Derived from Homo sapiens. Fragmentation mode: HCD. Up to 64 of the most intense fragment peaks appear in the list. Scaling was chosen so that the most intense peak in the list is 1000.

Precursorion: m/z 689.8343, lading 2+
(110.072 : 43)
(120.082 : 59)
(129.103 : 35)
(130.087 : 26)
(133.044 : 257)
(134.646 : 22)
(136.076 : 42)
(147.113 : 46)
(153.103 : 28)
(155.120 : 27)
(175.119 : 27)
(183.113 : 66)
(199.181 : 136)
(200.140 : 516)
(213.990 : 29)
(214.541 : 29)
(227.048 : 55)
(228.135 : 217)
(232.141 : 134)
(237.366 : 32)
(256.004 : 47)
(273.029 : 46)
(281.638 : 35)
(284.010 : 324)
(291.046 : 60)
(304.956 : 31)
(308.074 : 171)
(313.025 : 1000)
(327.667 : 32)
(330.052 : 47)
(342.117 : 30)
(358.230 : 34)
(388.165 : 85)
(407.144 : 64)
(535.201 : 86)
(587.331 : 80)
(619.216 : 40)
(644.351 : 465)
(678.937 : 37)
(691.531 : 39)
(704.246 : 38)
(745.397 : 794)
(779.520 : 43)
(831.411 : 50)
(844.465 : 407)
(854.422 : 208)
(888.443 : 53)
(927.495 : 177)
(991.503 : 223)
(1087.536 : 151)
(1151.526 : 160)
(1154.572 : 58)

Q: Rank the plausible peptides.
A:
- NLC[+57.0215]M[+15.9949]VTGGANLGR: 0.99

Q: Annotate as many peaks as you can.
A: imm. C(cam) (133.044), y(1) (175.119), a(2) (200.140), b(2) (228.135), y(2) (232.141), C[+57.0215]M[+15.9949] internal (308.074), b(3) (388.165), C[+57.0215]M[+15.9949]V internal (407.144), b(4) (535.201), y(6) (587.331), y(7) (644.351), y(8) (745.397), y(9) (844.465), y(10) (991.503), y(11)-CH4SO (1087.536), y(11) (1151.526)

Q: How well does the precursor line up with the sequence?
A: The mass error is +3.4 ppm, as the calculated m/z is 689.8319.

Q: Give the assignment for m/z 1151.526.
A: m/z 1151.526: y(11), the last 11 residues (CMVTGGANLGR), charge 1+.

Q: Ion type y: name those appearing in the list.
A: y1, y2, y6, y7, y8, y9, y10 and y11.